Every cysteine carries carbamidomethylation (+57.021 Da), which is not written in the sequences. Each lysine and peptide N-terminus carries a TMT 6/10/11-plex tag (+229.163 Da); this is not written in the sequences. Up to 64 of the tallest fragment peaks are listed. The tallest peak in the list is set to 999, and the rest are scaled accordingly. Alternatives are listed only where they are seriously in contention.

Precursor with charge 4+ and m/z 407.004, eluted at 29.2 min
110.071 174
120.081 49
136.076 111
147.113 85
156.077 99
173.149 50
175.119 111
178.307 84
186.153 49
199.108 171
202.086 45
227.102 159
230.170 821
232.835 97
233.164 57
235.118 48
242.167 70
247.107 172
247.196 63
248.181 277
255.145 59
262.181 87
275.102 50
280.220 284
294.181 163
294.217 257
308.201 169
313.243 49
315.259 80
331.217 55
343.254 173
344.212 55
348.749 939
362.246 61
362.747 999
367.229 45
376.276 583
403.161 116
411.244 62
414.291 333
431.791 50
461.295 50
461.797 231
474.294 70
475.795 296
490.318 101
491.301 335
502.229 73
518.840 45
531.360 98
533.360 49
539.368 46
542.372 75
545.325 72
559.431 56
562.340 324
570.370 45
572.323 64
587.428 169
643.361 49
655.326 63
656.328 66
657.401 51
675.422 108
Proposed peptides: {"KHPELADK": "very strong, 99%"}
Calculated monoisotopic mass: 1623.9917 Da
Matched intensity: 42%
Bonds covered: 6 of 7
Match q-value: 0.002
Neutral mass: 1623.987 Da
Peak assignments:
  362.75 b2^2
  230.17 tag ion
  376.28 y1
  491.30 y2
  562.34 y3
  475.80 b4^2
  294.22 b1^2
  110.07 immonium H
  587.43 b1
  675.42 y4
  242.17 b2^3
  559.43 a1

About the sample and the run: Sampled organism(s): Mus musculus. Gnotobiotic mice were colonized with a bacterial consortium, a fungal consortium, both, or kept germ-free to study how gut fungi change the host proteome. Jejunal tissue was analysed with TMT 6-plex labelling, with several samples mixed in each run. The sample: material: jejunal tissue. Proteolysis: trypsin. Precursors were fragmented using HCD; instrument: Orbitrap Fusion Lumos.